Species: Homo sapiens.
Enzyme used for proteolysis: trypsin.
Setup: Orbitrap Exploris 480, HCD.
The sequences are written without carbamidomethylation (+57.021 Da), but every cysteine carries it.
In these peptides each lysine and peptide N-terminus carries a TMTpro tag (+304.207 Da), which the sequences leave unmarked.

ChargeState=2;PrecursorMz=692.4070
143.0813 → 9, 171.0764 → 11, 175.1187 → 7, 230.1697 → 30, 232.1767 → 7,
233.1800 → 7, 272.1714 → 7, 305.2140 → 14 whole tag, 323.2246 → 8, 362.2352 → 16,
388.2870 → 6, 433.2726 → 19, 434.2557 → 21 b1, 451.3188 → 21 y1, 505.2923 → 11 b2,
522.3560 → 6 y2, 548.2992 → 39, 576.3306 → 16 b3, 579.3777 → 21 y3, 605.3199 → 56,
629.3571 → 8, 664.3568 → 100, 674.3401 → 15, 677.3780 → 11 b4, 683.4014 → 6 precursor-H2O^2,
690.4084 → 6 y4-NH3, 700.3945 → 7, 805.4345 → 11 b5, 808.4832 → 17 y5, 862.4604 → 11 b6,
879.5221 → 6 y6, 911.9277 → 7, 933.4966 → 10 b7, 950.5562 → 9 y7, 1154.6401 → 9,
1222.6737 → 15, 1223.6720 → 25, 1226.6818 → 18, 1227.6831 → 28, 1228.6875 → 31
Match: EAATQGAK
Match probability: 0.99
PTMs: only the fixed ones
Formula: C47[13C]14H104N12[15N]4O19
Calculated mass: 1382.8015 Da
Cleavages seen: 7 of 7
Protein: Omega-amidase NIT2 (NIT2, Q9NQR4)
Protein positions: 30-37
Protein's organism: Homo sapiens
Observed mass: 1382.799 Da
Order not fixed by the main ion series: none